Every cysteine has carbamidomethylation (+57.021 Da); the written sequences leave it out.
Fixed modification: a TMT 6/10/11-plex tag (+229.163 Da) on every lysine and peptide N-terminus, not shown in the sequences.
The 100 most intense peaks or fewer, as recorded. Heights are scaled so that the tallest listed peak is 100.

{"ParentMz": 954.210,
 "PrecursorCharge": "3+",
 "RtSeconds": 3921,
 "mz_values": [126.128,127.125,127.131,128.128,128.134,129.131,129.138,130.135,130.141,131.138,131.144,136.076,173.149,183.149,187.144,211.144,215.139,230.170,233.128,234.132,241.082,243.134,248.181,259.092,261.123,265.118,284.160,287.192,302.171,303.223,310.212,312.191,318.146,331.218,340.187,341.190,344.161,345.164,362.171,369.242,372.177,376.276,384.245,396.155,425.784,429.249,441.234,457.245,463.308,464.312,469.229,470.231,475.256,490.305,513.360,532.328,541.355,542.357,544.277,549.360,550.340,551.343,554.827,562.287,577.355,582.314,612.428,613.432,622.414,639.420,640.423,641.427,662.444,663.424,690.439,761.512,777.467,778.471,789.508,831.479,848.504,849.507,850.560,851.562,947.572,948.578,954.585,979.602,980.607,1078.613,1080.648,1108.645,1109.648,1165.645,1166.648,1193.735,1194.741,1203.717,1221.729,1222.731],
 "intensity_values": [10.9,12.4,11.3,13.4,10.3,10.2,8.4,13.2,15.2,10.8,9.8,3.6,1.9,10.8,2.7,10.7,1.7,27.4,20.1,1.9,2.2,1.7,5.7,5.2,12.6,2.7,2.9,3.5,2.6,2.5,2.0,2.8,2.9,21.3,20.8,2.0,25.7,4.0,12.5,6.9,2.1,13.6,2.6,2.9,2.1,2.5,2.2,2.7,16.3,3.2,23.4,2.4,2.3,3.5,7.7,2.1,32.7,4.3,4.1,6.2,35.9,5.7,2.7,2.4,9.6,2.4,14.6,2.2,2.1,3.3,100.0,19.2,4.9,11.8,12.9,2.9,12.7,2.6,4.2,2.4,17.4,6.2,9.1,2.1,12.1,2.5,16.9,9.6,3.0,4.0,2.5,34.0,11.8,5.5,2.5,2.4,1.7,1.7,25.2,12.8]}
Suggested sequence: TPIVPLEELPYTLSMVANISSK (very high)
Modifications: only the fixed ones
Calculated monoisotopic mass: 2859.6073 Da
Matched intensity: 88%
Backbone bonds with an ion: 16 of 21
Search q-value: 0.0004
Protein match: von Willebrand factor A domain-containing protein 5A (Vwa5al1, D4A1U8)
Residues: 285-306
Observed mass: 2859.608 Da
Residues the ladder does not order: P2-I3, P5-L6, P10-L13
Explained peaks: 126.128 [tag reporter]; 127.125 [tag reporter]; 127.131 [tag reporter]; 128.128 [tag reporter]; 128.134 [tag reporter]; 129.131 [tag reporter]; 129.138 [tag reporter]; 130.135 [tag reporter]; 130.141 [tag reporter]; 131.138 [tag reporter]; 131.144 [tag reporter]; 136.076 [imm Y]; 183.149 [int. PI-CO]; 187.144 [int. TL-CO]; 211.144 [int. PI]; 215.139 [int. TL]; 230.170 [tag ion]; 233.128 [int. PY-CO]; 234.132 [int. PY-CO 13C]; 241.082 [int. EE-H2O]; 243.134 [int. LE]; 259.092 [int. EE]; 261.123 [int. PY]; 265.118 [int. YT]; 284.160 [int. TLS-H2O]; 302.171 [int. TLS]; 303.223 [a1]; 310.212 [int. PIV]; 318.146 [int. SMV]; 331.218 [b1]; 340.187 [int. PLE]; 341.190 [int. PLE 13C]; 344.161 [int. PYT-H2O]; 345.164 [int. PYT-H2O 13C]; 362.171 [int. PYT]; 372.177 [int. LEE]; 376.276 [y1]; 463.308 [y2]; 464.312 [y2 13C]; 469.229 [int. PLEE]; 470.231 [int. PLEE 13C]; 475.256 [int. LPYT]; 513.360 [a3]; 532.328 [y3-H2O]; 541.355 [b3]; 542.357 [b3 13C]; 550.340 [y3]; 551.343 [y3 13C]; 562.287 [int. PYTLS]; 582.314 [int. PLEEL]; 612.428 [a4]; 613.432 [a4 13C]; 622.414 [b4-H2O]; 640.423 [b4]; 641.427 [b4 13C]; 663.424 [y4]; 777.467 [y5]; 778.471 [y5 13C]; 831.479 [y6-NH3]; 848.504 [y6]; 849.507 [y6 13C]; 850.560 [b6]; 851.562 [b6 13C]; 947.572 [y7]; 948.578 [y7 13C]; 979.602 [b7]; 980.607 [b7 13C]; 1078.613 [y8]; 1080.648 [a8]; 1108.645 [b8]; 1109.648 [b8 13C]; 1165.645 [y9]; 1166.648 [y9 13C]; 1193.735 [a9]; 1194.741 [a9 13C]; 1203.717 [b9-H2O]; 1221.729 [b9]; 1222.731 [b9 13C]

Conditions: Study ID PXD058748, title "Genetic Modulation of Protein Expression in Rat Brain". Species: Rattus norvegicus. Conditions of this sample: material: whole brain. The proteins had been digested by trypsin. Note that the data were acquired on Orbitrap Fusion with HCD fragmentation.